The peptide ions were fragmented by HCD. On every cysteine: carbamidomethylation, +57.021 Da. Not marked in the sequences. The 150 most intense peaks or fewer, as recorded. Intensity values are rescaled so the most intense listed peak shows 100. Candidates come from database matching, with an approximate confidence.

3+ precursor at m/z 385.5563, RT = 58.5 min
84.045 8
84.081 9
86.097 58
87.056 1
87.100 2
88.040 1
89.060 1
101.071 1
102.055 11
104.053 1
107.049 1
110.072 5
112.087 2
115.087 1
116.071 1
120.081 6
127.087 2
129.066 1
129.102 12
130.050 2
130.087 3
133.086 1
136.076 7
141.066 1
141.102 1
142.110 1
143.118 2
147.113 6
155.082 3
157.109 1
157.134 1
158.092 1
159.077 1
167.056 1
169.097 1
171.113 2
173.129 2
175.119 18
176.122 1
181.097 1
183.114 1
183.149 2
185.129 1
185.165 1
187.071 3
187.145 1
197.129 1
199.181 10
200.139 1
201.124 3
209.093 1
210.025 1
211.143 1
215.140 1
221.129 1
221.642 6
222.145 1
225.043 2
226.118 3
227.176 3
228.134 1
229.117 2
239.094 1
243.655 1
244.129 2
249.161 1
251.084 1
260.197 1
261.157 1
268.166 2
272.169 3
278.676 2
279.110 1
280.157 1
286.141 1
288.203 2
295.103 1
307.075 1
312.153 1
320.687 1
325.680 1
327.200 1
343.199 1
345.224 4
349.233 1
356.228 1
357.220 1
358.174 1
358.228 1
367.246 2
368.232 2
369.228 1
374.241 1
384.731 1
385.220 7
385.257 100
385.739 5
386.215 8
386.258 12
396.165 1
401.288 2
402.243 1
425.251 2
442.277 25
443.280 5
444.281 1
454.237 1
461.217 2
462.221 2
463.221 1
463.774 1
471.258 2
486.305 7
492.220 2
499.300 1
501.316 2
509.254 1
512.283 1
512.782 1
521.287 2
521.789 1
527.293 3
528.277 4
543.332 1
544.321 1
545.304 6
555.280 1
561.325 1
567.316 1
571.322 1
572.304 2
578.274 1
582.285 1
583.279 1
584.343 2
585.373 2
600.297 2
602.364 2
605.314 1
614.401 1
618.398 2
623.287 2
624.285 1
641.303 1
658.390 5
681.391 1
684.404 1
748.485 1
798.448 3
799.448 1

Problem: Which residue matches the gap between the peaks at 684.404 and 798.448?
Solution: Gap of 114.044 observed, consistent with residue mass 114.043 for asparagine (N).

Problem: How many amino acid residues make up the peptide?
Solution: 10 amino acid residues.

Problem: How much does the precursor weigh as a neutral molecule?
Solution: The calculation (m/z − 1.00728) × 3 returns 1153.647 Da.

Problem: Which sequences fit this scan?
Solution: IDKNLEPGLR, high

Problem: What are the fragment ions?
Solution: 84.045 immonium E-18, 84.081 immonium K-17, 86.097 immonium L/I, 87.056 immonium N, 87.100 immonium L/I isotope, 88.040 immonium D, 102.055 immonium E, 112.087 immonium R-17, 157.109 y1-18, 158.092 y1-17, 175.119 y1, 176.122 y1 isotope, 201.124 a2, 221.642 y4^2+, 222.145 y4^2+ isotope, 229.117 b2, 268.166 internal PGL, 288.203 y2, 345.224 y3, 356.228 internal KNL, 358.174 internal DKN, 425.251 y4-17, 442.277 y4, 443.280 y4 isotope, 444.281 y4 2nd isotope, 463.774 y8^2+, 471.258 b4, 512.283 y9-18^2+, 512.782 y9-18^2+ isotope, 521.287 y9^2+, 521.789 y9^2+ isotope, 567.316 b5-17, 571.322 y5, 584.343 b5, 684.404 y6, 798.448 y7, 799.448 y7 isotope

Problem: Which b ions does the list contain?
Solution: b2, b4 and b5.